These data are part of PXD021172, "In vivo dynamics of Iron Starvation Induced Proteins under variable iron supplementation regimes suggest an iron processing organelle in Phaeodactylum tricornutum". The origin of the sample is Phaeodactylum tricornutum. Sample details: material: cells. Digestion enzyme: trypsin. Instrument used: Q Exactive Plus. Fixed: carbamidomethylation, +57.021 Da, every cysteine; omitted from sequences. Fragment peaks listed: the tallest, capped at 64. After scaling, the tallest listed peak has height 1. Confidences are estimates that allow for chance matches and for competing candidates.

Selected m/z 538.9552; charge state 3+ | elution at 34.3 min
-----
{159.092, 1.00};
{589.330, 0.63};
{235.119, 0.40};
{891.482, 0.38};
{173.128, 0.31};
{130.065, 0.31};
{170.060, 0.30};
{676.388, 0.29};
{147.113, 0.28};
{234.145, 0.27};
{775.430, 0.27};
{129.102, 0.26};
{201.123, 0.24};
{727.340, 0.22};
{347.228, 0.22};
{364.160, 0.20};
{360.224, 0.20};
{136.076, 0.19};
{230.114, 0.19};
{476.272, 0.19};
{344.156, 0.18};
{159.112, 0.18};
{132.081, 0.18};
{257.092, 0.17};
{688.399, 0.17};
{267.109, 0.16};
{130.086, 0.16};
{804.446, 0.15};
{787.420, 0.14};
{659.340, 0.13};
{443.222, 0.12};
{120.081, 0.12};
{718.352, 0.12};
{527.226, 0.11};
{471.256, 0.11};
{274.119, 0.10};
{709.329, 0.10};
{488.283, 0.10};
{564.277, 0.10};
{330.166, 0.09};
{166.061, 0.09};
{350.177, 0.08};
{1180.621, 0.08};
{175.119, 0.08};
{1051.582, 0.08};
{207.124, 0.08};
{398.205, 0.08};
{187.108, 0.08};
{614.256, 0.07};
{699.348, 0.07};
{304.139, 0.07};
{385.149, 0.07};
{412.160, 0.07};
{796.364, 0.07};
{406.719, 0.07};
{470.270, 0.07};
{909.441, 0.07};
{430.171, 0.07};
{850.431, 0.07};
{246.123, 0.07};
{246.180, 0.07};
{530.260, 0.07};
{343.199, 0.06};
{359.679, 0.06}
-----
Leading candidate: ISPHEYLSVTQNVK 99%
PTMs: none
Chemical formula: C72H115N19O23
Monoisotopic mass: 1613.8413 Da
Matched intensity: 44%
Bonds covered: 12 of 13
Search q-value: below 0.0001
Taxon: Phaeodactylum tricornutum
Measured neutral mass: 1613.844 Da
Annotation: y1 +K at 147.113 | y2 +V at 246.180 | y3 +N at 360.224 | y4 +Q at 488.283 | y5 +T at 589.330 | y6 +V at 688.399 | y7 +S at 775.430 | y9 +YL at 1051.582 | y10 +E at 1180.621 | y11++ +H at 659.340 | b2 +IS at 201.123 | b5 +PHE at 564.277 | b6 +Y at 727.340 | y1-H2O at 129.102 | y1-NH3 at 130.086 | y3-NH3 at 343.199 | y4-H2O at 470.270 | y4-NH3 at 471.256 | b6-H2O at 709.329 | b8-H2O at 909.441 | a2 at 173.128 | a6 at 699.348 | int TQN at 344.156 | int PHE at 364.160 | int HEY-H2O at 412.160 | int HEY at 430.171 | int VTQN at 443.222 | int PHEY at 527.226 | imm. Y at 136.076